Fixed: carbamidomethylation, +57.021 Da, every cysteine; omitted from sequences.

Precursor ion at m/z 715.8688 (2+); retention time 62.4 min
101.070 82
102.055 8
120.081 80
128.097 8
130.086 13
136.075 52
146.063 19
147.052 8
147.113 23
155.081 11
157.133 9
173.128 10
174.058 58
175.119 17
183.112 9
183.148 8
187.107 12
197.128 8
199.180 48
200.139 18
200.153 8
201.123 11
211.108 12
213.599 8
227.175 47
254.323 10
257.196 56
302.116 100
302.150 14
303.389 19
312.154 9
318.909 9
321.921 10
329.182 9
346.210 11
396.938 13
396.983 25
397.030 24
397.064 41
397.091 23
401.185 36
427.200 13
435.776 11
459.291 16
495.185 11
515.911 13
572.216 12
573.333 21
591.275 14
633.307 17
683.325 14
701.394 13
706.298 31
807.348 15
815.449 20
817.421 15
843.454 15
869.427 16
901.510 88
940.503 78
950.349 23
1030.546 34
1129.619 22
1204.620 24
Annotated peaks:
101.070 → imm. Q
102.055 → imm. E
130.086 → y1-17
146.063 → a1
147.113 → y1
174.058 → b1
200.139 → y2-18
201.123 → y2-17
302.116 → b2
329.182 → y3-17
346.210 → y3
401.185 → b3
459.291 → y4
573.333 → y5
701.394 → y6
901.510 → y8
1030.546 → y9
1129.619 → y10
Potential peptides:
1. [Acetyl]-MQVESLQNLQAK (prob. 0.99)
Elemental formula: C60H103N17O21S | Matched intensity: 38% | Bonds covered: 9 of 11 | Observed mass: 1429.723 Da

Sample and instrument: Sample from Schistosoma mansoni. Proteins were proteolysed with trypsin. The instrument was Q Exactive HF.